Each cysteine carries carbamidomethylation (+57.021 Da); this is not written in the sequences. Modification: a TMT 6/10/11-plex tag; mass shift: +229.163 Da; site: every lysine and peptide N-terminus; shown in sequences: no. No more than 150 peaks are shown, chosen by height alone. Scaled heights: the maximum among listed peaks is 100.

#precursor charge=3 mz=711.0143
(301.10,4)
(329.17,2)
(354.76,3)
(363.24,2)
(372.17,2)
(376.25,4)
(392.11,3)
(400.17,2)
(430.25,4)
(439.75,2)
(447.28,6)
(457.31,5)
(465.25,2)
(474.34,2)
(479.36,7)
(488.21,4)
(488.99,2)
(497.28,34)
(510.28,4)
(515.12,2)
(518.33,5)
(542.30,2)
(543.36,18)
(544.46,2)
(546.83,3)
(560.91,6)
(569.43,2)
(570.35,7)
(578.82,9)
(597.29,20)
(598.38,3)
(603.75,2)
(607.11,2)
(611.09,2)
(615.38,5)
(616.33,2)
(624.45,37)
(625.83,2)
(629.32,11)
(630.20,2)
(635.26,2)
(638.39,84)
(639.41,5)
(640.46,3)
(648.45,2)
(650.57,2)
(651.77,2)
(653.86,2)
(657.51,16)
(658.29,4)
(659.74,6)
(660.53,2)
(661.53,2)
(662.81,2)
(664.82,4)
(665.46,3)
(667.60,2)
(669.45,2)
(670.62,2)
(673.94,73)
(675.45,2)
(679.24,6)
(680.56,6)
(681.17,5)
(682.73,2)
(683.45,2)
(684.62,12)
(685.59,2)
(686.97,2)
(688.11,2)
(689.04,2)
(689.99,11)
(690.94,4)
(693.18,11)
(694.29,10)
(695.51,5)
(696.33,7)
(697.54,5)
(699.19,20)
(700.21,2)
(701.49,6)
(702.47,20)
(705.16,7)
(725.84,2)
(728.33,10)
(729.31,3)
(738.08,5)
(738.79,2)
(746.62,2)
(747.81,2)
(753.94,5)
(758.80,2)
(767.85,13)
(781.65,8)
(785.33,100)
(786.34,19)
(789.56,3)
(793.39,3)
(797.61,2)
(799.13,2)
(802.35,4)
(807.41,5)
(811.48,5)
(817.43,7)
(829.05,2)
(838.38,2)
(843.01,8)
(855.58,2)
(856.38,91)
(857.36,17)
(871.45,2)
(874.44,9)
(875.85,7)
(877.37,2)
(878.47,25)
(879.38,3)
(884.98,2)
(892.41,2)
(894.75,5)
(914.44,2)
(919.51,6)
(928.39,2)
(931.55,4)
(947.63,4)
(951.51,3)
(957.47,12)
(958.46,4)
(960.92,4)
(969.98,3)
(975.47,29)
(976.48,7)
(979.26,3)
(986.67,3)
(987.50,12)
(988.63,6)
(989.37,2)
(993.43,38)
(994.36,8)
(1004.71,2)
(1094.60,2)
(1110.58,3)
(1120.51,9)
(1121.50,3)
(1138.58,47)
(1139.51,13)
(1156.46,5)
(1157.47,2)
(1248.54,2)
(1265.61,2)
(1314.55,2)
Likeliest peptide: LNLSCGTYHAGMSFSTR
Estimated confidence: high, 99%
Mods: only the fixed ones; Error: +1.0 ppm; Matched intensity: 59%; From protein: Bifunctional 3'-5' exonuclease/ATP-dependent helicase WRN (WRN, Q14191); Order not fixed by the main ion series: L1-N2, S4-C5, S15-R17
Ion assignments: y3 at 363.24 | b2 at 457.31 | y9(2+) at 497.28 | y4 at 510.28 | b3 at 570.35 | y10(2+) at 578.82 | y5 at 597.29 | y5 iso1 at 598.38 | y11(2+) or b9-18(2+) at 629.32 | b9(2+) at 638.39 | b4 or y12(2+) at 657.51 | b10(2+) at 673.94 | b11(2+) at 702.47 | y6 at 728.33 | y6 iso1 at 729.31 | b12(2+) at 767.85 | y7 at 785.33 | y7 iso1 at 786.34 | b5 at 817.43 | y8 at 856.38 | y8 iso1 at 857.36 | b6 at 874.44 | b7-18 at 957.47 | b7 at 975.47 | b7 iso1 at 976.48 | y9 at 993.43 | y9 iso1 at 994.36 | b8-18 at 1120.51 | b8 at 1138.58 | b8 iso1 at 1139.51 | y10 at 1156.46 | y10 iso1 at 1157.47 | y12 at 1314.55

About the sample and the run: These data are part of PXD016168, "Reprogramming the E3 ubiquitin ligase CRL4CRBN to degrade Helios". The sample under study is from Homo sapiens. The sample: run type: fraction series; strain: Jurkat; material: cells; health: T-cell acute lymphoblastic leukemia cell line; time: 4 hours; tmt channels: vehicle (DMSO) x3, ALV1 1 µM, ALV2 1 µM; fraction: 5. The protein sample was treated with trypsin for digestion. Fragmentation: CID; instrument: Orbitrap Fusion Lumos. The fragment scans are low resolution (about ±0.5 m/z).